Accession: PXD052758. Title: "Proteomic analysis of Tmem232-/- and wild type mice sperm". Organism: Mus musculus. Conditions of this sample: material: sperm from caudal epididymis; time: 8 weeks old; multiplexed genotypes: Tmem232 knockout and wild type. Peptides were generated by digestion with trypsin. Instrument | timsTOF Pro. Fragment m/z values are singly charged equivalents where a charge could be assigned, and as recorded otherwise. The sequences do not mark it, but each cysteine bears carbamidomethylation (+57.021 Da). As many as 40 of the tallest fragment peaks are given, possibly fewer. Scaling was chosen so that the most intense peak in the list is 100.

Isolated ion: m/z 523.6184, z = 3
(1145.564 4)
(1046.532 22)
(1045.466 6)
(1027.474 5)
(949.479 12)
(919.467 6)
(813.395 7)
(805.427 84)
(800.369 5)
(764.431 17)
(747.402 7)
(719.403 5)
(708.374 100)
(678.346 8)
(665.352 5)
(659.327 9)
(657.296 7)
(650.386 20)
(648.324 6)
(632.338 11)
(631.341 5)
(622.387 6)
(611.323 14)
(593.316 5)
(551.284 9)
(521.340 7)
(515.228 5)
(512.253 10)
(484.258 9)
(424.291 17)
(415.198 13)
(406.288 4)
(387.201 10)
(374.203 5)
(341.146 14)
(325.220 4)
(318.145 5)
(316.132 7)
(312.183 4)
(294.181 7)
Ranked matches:
1. PVKVPENPPSMVFK	confident, 99%
Modifications: none | Chemical formula: C73H117N17O19S | Precursor mass error: -6.3 ppm | Backbone bonds with an ion: 8 of 13 | Protein's organism: Mus musculus | Measured neutral mass: 1567.833 Da | Stretches of unproven order: P1-K3, S10-V12, F13-K14
Labelled peaks: {"y6": 708.374, "y7": 805.427, "b6": 650.386, "b4": 424.291, "b7": 764.431, "y5": 611.323, "int. PEN": 341.146, "int. PSMV": 415.198, "int. PPSMV": 512.253, "b7-17": 747.402, "int. PSM": 316.132, "b5": 521.340, "y2": 294.181, "a6": 622.387, "y8": 919.467, "y5-18": 593.316, "int. SMV": 318.145, "b7-17^2+": 374.203, "b3": 325.220, "y10": 1145.564}